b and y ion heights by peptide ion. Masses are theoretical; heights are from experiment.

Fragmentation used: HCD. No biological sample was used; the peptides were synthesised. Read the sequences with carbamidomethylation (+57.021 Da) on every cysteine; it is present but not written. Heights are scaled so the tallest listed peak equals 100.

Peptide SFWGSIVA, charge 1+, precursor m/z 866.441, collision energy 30
189.123=26 y2
235.108=39 b2
421.187=55 b3
478.208=100 b4
565.241=67 b5
678.325=33 b6
777.393=14 b7

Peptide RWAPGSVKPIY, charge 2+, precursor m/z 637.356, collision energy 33
182.081=13 y1
295.165=9 y2
392.218=33 y3
414.225=9 b3
490.277=37 b9^2
520.313=5 y4
546.819=12 b10^2
568.299=3 b5
655.331=10 b6
754.399=37 b7
860.488=2 y8
882.494=100 b8

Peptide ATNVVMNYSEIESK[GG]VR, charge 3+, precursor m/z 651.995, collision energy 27
173.092=27 b2
175.119=23 y1
274.187=15 y2
287.135=39 b3
386.203=38 b4
423.246=13 y6^2
485.272=12 b5
516.325=13 y3
531.283=6 y8^2
603.357=82 y4
612.815=8 y9^2
616.312=8 b6
669.836=21 y10^2
730.355=10 b7
732.400=100 y5
735.356=52 y11^2
784.891=58 y12^2
834.425=12 y13^2
845.484=70 y6
891.446=13 y14^2
974.527=37 y7
1061.559=72 y8
1224.622=25 y9
1338.665=18 y10
1469.705=8 y11

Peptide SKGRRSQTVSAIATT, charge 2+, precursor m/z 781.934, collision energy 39
120.066=13 y1
216.134=8 b2
221.113=29 y2
400.728=6 b7^2
429.257=14 b4
451.252=11 b8^2
500.786=9 b9^2
544.302=45 b10^2
579.821=100 b11^2
585.358=7 b5
636.363=60 b12^2
671.881=33 b13^2
672.390=19 b6
674.371=5 y13^2
722.405=12 b14^2
738.418=4 y14^2
1158.634=8 b11

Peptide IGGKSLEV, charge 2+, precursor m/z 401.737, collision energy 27
118.086=18 y1
171.113=8 b2
247.129=2 y2
343.198=3 b7^2
356.229=2 b4
443.261=15 b5
556.345=6 b6
575.340=1 y5
632.361=15 y6
685.388=21 b7
689.383=100 y7

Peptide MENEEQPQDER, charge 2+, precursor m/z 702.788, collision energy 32
175.119=14 y1
261.090=29 b2
304.162=29 y2
375.133=9 b3
419.188=12 y3
644.300=100 y5
772.358=28 y6
901.401=37 y7
1030.444=13 y8
1144.487=32 y9

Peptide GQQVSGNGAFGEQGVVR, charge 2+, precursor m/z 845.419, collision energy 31
175.119=25 y1
186.087=49 b2
274.187=21 y2
314.146=76 b3
373.256=2 y3
413.214=25 b4
430.277=20 y4
500.246=3 b5
558.336=23 y5
687.378=7 y6
728.332=2 b8
744.400=59 y7
891.468=55 y8
962.505=19 y9
1019.527=45 y10
1133.570=18 y11
1190.591=48 y12
1277.623=100 y13
1376.692=25 y14
1504.750=3 y15

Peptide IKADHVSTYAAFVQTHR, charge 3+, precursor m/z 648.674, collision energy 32
175.119=29 y1
207.116=3 y3^2
242.186=9 b2
271.146=4 y4^2
312.178=17 y2
313.223=3 b3
320.680=17 y5^2
332.692=3 b6^2
376.208=3 b7^2
394.214=26 y6^2
413.226=39 y3
426.732=8 b8^2
428.250=4 b4
429.733=17 y7^2
465.251=7 y8^2
508.264=20 b9^2
541.284=100 y4
543.783=45 b10^2
546.783=5 y9^2
565.309=16 b5
579.301=41 b11^2
597.307=2 y10^2
640.353=85 y5
640.823=4 y11^2
652.835=12 b12^2
664.378=11 b6
702.370=3 b13^2
751.410=5 b7
758.886=9 y13^2
787.421=68 y6
816.400=5 y14^2
851.918=17 y15^2
858.458=54 y7
885.452=1 b16^2
915.966=6 y16^2
929.495=31 y8
1015.521=8 b9
1086.558=11 b10
1092.558=8 y9
1157.595=22 b11
1193.606=5 y10
1280.638=13 y11
1304.663=7 b12
1379.707=3 y12
1403.732=1 b13

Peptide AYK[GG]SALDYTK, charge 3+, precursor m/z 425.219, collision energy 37
147.113=58 y1
235.108=14 b2
239.126=2 b3^2
248.160=100 y2
411.224=58 y3
477.246=16 b3
526.251=65 y4
564.278=6 b4
635.315=9 b5
639.335=37 y5
710.372=17 y6
797.404=38 y7

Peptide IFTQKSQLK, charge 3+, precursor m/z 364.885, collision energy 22
147.113=4 y1
260.197=2 y2
261.160=6 b2
366.224=4 y6^2
416.748=66 y7^2
475.287=7 y4
490.282=100 y8^2
603.382=8 y5
731.441=3 y6
833.452=1 b7

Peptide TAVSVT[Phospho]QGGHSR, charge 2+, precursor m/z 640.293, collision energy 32
173.092=100 b2
175.119=10 y1
262.151=13 y2
272.160=31 b3
359.193=16 b4
399.210=9 y3
456.231=35 y4
504.717=43 y9^2
513.253=67 y5
554.251=39 y10^2
589.769=9 y11^2
641.311=51 y6
822.325=24 y7
921.394=10 y8
1008.426=58 y9
1107.494=16 y10